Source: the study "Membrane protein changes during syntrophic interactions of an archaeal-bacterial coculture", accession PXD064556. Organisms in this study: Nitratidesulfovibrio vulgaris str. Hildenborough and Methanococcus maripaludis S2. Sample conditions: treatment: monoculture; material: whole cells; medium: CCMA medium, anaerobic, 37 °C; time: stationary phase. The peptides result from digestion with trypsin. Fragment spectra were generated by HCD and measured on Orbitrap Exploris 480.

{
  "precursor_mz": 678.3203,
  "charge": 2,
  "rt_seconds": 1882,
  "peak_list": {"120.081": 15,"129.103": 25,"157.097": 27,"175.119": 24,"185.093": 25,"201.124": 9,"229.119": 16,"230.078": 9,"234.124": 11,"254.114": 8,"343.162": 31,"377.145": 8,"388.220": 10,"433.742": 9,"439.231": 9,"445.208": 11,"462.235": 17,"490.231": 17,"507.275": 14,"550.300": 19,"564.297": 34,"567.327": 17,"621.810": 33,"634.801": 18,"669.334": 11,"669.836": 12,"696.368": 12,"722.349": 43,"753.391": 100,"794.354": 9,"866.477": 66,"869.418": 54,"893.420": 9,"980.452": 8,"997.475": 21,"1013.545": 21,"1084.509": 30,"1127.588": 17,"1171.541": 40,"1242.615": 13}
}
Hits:
* SPSSQFGDFLDR, 0.99
Mods: none
Formula: C59H86N16O21
Theoretical neutral mass: 1354.6153 Da
Explained intensity: 40%
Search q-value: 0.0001
Protein: Flagella accessory protein J (flaJ, Q6LWN3)
Residues: 140-151
Taxon: Methanococcus maripaludis
Precursor neutral mass: 1354.626 Da
Fragment annotation: y1 +R (175.119), y4 +FLD (550.300), y6 +GD (722.349), y7 +F (869.418), y8 +Q (997.475), y9 +S (1084.509), y10 +S (1171.541), y11++ +P (634.801), b2 +SP (185.093), y8-NH3 (980.452), y8-H2O++ (490.231), b3-H2O (254.114), a2 (157.097), immonium F (120.081)